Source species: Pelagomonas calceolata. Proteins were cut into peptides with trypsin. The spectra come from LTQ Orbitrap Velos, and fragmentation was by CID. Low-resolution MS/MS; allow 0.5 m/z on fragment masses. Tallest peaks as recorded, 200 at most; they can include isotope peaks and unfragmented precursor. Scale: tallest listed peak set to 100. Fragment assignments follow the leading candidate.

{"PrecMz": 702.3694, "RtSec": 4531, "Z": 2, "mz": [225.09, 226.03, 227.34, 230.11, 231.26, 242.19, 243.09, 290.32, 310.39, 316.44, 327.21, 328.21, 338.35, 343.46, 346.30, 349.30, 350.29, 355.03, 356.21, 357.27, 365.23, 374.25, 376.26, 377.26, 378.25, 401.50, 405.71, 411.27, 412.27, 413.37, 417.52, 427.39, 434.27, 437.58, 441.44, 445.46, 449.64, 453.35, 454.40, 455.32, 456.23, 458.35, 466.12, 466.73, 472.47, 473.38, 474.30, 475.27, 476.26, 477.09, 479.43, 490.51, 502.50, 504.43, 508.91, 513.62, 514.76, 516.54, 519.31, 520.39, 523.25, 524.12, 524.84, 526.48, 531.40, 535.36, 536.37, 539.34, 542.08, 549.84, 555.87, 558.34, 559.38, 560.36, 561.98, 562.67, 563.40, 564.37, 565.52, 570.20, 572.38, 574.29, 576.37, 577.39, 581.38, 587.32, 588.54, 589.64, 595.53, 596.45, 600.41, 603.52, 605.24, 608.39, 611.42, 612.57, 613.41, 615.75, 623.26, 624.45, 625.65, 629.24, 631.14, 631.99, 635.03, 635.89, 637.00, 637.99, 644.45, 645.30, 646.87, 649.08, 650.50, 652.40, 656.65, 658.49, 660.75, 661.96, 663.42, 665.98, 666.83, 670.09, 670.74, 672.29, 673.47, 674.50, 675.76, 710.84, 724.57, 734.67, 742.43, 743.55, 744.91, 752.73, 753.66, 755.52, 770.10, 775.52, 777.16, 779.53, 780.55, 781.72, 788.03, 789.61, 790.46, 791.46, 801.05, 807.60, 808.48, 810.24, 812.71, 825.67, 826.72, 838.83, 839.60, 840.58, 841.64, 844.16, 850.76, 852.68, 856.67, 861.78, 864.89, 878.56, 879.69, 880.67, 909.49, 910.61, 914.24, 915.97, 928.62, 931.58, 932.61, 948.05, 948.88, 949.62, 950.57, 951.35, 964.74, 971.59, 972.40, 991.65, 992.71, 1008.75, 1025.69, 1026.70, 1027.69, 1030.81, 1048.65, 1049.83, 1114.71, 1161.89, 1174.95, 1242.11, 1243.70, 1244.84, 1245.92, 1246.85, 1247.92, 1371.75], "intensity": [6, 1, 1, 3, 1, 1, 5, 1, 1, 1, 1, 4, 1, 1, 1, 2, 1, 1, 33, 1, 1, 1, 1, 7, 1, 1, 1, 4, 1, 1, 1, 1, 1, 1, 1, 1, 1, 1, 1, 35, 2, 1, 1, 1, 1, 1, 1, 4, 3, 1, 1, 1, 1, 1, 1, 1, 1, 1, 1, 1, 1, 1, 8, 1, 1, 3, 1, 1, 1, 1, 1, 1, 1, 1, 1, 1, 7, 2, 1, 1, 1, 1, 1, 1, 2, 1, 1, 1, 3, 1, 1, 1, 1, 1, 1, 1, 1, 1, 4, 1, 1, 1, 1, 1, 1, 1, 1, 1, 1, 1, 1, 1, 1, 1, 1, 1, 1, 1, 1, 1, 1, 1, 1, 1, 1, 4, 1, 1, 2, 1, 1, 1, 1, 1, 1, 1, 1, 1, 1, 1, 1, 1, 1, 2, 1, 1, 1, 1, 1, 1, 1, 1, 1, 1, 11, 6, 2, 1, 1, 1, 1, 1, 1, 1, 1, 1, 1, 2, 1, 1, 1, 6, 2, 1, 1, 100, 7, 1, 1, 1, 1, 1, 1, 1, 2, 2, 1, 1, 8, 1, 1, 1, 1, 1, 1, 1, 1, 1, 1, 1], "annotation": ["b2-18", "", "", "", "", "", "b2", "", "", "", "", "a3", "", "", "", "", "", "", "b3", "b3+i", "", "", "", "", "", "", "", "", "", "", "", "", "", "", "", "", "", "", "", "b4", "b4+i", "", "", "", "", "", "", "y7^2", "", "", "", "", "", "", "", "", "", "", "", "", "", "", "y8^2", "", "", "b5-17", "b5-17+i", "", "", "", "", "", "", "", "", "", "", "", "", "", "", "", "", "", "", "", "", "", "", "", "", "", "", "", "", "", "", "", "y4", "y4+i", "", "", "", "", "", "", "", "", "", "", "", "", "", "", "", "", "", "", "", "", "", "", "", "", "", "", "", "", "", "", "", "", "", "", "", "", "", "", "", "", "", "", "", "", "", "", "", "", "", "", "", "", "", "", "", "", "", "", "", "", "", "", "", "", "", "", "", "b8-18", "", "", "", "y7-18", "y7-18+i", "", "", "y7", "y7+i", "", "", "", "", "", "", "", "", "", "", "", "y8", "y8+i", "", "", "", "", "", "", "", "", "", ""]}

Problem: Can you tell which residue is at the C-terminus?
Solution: Arginine (R)

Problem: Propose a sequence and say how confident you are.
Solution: [+42.0106]-SLLVPQTFWDR 99%